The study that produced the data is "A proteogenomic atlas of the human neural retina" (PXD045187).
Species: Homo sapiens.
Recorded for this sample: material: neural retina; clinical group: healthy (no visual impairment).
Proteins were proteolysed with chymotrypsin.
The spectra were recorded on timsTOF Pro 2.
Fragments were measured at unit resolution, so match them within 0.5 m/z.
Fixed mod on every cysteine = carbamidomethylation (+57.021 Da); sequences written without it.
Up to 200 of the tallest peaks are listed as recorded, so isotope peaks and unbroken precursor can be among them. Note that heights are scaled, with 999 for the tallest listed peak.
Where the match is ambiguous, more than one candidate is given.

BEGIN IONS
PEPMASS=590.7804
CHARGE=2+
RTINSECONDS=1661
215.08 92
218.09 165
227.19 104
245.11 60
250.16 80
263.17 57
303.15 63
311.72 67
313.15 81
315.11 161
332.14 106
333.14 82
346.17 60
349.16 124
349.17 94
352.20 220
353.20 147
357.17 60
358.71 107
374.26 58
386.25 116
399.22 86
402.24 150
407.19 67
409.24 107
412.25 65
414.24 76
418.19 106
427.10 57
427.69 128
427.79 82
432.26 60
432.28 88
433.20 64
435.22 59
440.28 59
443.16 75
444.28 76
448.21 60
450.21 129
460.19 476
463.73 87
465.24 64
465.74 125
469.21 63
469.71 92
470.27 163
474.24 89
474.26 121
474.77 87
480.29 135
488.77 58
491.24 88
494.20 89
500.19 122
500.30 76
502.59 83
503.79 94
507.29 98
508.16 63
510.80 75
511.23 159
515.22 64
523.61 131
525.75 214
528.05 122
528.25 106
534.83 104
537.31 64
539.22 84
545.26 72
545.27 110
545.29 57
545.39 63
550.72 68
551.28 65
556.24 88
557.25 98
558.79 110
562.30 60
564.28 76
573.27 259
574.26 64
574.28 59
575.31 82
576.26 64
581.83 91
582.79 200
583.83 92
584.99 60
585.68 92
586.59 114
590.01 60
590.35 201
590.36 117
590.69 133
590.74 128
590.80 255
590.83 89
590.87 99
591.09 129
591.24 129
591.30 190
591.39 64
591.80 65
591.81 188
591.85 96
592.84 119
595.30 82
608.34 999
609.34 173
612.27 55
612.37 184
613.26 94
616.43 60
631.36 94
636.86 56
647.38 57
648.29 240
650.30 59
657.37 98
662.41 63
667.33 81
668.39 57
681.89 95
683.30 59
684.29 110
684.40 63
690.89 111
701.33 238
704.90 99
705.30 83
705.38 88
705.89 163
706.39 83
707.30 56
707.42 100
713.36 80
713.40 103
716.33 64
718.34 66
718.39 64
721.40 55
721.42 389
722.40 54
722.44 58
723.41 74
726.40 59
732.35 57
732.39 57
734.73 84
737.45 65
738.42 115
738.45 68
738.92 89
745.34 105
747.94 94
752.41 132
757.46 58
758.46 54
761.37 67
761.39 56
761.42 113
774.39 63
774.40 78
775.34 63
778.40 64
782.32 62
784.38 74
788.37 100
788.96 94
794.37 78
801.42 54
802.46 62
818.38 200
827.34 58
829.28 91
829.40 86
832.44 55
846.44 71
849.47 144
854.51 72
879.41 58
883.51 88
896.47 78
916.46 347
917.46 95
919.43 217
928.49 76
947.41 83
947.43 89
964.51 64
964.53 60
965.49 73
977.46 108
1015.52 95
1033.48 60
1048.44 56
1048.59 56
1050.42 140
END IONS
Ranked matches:
1) CGNQIGAKFW (confident)
Modified residues: only the fixed ones
Elemental formula: C53H77N15O14S
Error: -2.8 ppm
Share of listed intensity explained: 21%
Bonds covered: 7 of 9
Neutral mass: 1179.546 Da
Cleavage: one end was not made by the enzyme
Labelled peaks: y2 352.20 | y3 480.29 | y4 551.28 | y5 608.34 | y6 721.42 | y7 849.47 | b2 218.09 | b3 332.14 | b4 460.19 | b5 573.27 | b7 701.33 | b8 829.40 | y7-NH3 832.44 | b3-NH3 315.11 | b4-NH3 443.16 | b5-NH3 556.24 | b6-H2O 612.27 | b7-H2O 683.30 | b7-NH3 684.29 | parent-H2O^2 581.83 | b5+i 574.26 | y5+i 609.34 | y6+i 722.40